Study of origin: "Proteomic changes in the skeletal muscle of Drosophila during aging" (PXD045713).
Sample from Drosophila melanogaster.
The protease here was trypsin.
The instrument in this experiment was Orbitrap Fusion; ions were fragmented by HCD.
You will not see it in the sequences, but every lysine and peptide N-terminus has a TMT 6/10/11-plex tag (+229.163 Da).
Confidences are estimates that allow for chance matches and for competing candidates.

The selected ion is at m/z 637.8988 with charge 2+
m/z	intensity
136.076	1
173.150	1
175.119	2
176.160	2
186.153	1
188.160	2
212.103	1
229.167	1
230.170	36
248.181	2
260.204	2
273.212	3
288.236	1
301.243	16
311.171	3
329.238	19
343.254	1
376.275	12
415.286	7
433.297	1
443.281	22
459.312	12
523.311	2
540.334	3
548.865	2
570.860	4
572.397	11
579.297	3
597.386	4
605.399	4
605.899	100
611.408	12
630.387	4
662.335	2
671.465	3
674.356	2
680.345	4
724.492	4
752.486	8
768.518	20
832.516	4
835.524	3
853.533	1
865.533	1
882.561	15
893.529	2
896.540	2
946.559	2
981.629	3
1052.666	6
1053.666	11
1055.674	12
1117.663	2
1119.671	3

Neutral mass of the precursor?
Mass (neutral) 1273.783 Da, computed as (m/z − 1.00728) × 2.

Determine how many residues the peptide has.
A total of 7 residues.

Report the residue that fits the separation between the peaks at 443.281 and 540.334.
The gap equals 97.053 and corresponds to proline (P), which has a residue mass of 97.053.

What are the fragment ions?
230.170 is whole tag, 301.243 is a1, 311.171 is internal-NPV, 329.238 is b1, 376.275 is y1, 415.286 is a2, 443.281 is b2, 459.312 is y2-CH4SO, 523.311 is y2, 540.334 is b3, 572.397 is y3-CH4SO, 605.899 is p-CH4SO²⁺, 671.465 is y4-CH4SO, 724.492 is a5, 752.486 is b5, 768.518 is y5-CH4SO, 832.516 is y5, 835.524 is b6-CH4SO, 882.561 is y6-CH4SO, 946.559 is y6

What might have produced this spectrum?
{"VNPVLM(+15.99)K": "98%"}